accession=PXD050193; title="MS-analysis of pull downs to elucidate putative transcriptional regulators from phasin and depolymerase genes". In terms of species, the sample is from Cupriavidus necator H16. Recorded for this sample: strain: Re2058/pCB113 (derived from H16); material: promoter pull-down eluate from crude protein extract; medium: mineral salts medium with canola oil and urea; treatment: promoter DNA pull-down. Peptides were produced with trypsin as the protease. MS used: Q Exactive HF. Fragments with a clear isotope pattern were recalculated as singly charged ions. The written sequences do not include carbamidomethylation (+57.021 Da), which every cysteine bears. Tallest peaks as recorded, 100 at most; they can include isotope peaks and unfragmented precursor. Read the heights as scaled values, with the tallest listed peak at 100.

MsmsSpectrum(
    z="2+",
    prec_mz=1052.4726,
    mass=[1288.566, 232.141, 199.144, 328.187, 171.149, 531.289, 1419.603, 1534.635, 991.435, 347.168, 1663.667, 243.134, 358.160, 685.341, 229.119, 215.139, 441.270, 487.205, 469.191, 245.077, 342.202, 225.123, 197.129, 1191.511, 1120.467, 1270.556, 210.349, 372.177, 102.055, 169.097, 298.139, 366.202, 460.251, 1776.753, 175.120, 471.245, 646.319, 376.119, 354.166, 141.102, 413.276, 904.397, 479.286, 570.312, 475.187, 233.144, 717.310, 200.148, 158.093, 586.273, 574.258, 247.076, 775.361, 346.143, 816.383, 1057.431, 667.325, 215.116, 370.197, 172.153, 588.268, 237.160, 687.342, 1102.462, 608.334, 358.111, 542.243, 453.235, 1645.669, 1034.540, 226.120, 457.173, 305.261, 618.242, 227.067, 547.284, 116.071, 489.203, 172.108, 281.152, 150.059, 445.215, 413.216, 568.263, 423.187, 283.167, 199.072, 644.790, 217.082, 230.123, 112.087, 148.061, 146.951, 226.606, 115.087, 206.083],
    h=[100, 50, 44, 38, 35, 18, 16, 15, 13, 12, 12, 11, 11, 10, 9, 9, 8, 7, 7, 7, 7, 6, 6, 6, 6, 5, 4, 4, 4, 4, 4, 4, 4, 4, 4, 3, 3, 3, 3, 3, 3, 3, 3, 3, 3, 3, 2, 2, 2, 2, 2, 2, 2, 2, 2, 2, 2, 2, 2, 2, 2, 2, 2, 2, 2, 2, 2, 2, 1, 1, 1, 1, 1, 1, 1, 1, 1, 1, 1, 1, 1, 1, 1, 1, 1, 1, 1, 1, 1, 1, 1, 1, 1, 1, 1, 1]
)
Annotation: y1 +R at 175.120, y2 +G at 232.141, y3 +D at 347.168, y4 +I at 460.251, y5 +A at 531.289, y6 +D at 646.319, y7 +E at 775.361, y8 +E at 904.397, y9 +S at 991.435, y10 +E at 1120.467, y11 +A at 1191.511, y12 +P at 1288.566, y12++ at 644.790, y13 +M at 1419.603, y14 +D at 1534.635, y15 +E at 1663.667, y16 +L at 1776.753, b2 +VV at 199.144, b3 +E at 328.187, b4 +L at 441.270, b5 +E at 570.312, b6 +D at 685.341, b7 +M at 816.383, y1-NH3 at 158.093, y2-NH3 at 215.116, y10-H2O at 1102.462, y12-H2O at 1270.556, y15-H2O at 1645.669, b6-H2O at 667.325, a2 at 171.149, a4 at 413.276, internal PA-CO at 141.102, internal PA at 169.097, internal ES-H2O at 199.072, internal EL-CO at 215.139, internal ES at 217.082, internal EL-H2O at 225.123, internal ED-H2O at 227.067, internal VE at 229.119, internal EL at 243.134, internal ED at 245.077, internal DM at 247.076, internal PAE at 298.139, internal VEL at 342.202, internal ELE-H2O at 354.166, internal LED at 358.160, internal ELE at 372.177, internal EDM at 376.119, internal VELE at 471.245, internal ELED at 487.205, internal LEDM at 489.203, imm. E at 102.055, imm. R-NH3 at 112.087, a2 13C at 172.153, b2 13C at 200.148, internal VE 13C at 230.123, y2 13C at 233.144
Peptide call: VVELEDMPAESEEDAIDGR (0.99)
Modified residues: none; Elemental formula: C86H138N22O37S; Theoretical neutral mass: 2102.9314 Da; Mass error: -0.4 ppm; Matched intensity: 88%; Protein match: Uncharacterized protein (H16_A2510, Q0K8S3); Residues: 49-67; Measured neutral mass: 2102.931 Da; Residues the ladder does not order: none